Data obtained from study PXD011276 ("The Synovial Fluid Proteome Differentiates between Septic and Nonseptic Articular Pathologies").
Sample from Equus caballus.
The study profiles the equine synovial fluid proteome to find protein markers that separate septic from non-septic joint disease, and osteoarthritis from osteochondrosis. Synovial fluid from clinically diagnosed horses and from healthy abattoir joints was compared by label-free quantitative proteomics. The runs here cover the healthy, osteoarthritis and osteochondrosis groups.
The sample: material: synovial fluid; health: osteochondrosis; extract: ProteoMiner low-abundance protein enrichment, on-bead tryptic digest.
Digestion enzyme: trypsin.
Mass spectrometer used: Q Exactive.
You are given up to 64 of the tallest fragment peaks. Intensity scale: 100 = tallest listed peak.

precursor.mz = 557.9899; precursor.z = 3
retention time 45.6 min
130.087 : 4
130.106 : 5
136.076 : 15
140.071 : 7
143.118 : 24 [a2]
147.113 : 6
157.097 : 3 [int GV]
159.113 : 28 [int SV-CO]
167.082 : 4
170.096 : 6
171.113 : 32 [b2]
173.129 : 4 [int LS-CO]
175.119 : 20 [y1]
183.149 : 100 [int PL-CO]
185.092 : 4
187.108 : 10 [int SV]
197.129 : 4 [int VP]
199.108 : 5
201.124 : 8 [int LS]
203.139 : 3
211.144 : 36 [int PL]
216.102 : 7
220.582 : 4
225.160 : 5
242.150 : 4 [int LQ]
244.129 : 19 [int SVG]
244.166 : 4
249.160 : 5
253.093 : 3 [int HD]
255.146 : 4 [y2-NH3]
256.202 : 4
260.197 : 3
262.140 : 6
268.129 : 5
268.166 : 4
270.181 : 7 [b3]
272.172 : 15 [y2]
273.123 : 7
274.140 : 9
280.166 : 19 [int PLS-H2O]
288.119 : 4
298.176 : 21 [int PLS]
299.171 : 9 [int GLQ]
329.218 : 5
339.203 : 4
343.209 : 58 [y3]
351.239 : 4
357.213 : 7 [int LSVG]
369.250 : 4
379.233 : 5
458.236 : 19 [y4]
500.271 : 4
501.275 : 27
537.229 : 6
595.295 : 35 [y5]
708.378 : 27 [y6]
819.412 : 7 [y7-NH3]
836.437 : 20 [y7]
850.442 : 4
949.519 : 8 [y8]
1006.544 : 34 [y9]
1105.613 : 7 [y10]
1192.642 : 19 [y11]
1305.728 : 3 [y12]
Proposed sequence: LGVPLSVGLQLHDAPR (0.99)
Elemental formula: C75H126N22O21
Precursor error: +0.6 ppm
Share of listed intensity explained: 76%
Cleavages seen: 14 of 15
From protein: C4a anaphylatoxin (LOC100059239, A0A9L0R7H5)
Residues: 33-48
Peptide ends: one end was not made by the enzyme